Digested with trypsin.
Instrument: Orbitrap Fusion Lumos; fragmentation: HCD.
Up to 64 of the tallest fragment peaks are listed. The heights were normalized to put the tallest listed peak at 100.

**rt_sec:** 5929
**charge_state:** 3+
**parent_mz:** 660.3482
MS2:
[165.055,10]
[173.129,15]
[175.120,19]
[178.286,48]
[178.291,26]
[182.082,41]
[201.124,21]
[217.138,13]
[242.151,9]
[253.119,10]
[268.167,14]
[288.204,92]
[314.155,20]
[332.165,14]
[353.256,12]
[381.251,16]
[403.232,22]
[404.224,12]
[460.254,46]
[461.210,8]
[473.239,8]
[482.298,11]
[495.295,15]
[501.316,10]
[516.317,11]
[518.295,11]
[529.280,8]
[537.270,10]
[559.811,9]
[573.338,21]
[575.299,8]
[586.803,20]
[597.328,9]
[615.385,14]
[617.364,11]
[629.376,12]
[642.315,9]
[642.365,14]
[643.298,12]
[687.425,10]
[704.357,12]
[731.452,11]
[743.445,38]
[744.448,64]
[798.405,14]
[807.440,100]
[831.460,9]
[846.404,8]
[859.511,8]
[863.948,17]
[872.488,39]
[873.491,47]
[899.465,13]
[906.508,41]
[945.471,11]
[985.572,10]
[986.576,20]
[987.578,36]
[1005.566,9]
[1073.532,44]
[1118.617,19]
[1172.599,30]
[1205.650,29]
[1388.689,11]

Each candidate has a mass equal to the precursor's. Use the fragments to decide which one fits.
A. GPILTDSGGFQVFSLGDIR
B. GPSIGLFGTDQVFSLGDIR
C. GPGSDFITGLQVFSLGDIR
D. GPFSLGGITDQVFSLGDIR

A, GPILTDSGGFQVFSLGDIR. b and y ions matched in the spectrum: 16 for A, 12 for B, 11 for C and 12 for D.

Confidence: high, 99%
Interpreted peaks: 807.440 (y(7)) | 288.204 (y(2)) | 460.254 (y(4)) | 1073.532 (b(11)) | 906.508 (y(8)) | 1172.599 (b(12)) | 403.232 (y(3)) | 573.338 (y(5)) | 175.120 (y(1)) | 381.251 (b(4)) | 798.405 (b(9)) | 642.365 (y(6)-H2O) | 268.167 (b(3)) | 353.256 (a(4)) | 404.224 (y(7)++) | 1388.689 (b(14)-H2O) | 482.298 (b(5)) | 945.471 (b(10)) | 597.328 (b(6))